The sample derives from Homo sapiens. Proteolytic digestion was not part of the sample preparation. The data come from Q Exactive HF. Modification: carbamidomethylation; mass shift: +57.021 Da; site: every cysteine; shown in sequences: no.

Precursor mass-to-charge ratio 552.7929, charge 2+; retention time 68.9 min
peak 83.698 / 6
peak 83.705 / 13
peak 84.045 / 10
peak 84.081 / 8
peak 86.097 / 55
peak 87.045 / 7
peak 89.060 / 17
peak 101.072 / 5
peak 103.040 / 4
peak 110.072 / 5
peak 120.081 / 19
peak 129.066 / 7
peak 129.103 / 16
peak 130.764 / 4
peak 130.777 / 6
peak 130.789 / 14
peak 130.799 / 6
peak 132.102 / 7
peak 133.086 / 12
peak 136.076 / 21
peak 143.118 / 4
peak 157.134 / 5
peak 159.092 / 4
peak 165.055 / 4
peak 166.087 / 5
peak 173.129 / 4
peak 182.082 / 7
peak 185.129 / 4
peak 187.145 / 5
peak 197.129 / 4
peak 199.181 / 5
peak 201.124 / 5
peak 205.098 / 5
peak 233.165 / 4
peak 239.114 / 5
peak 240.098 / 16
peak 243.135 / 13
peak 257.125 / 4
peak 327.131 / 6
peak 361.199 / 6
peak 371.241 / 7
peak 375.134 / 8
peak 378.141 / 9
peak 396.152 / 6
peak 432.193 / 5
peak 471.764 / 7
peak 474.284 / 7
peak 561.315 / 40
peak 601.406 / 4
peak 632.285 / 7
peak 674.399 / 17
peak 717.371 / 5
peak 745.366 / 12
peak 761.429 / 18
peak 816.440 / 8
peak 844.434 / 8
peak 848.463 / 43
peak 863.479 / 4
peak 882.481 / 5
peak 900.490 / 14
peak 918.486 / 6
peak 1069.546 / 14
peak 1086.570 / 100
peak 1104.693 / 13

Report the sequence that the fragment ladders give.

The uncharged mass of the precursor at m/z 552.7929 (2+) is 1103.571 Da.

y series | from C-terminus | start H2O + H+ (19.018):
y1 205.098: +186.080 = W
y2 361.199: +156.101 = R
y3 474.284: +113.085 = L/I
y4 561.315: +87.031 = S
y5 674.399: +113.084 = L/I
y6 761.429: +87.030 = S
y7 848.463: +87.034 = S
Remainder from the last y ion to MH+: 256.12 = tentatively Q + Q

b series, read from the N-terminus, starting from a proton (1.007):
b2 257.125: +256.118 = tentatively Q + Q
b 900.490: +643.365 = residues left unassigned
Delta mass, final b ion to full peptide (MH+ minus water): 186.08 = W

Together the steps give [256.118]SSLSLRW, with each open stretch written as its mass. Leu and Ile weigh the same, so both are written L.

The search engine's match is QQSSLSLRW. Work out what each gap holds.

256.118 Da is QQ, whose residues add up to 256.117.
The peptide's calculated mass is 1103.572 Da.

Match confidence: 99%
Interpreted peaks: imm(Q-NH3) (84.045), imm(L/I) (86.097), a1 (101.072), imm(W) (159.092), y1 (205.098), b2-H2O (239.114), b2-NH3 (240.098), b2 (257.125), b3-NH3 (327.131), y2 (361.199), y3 (474.284), y4 (561.315), y5 (674.399), y6 (761.429), y7 (848.463), b8-H2O (882.481), b8 (900.490)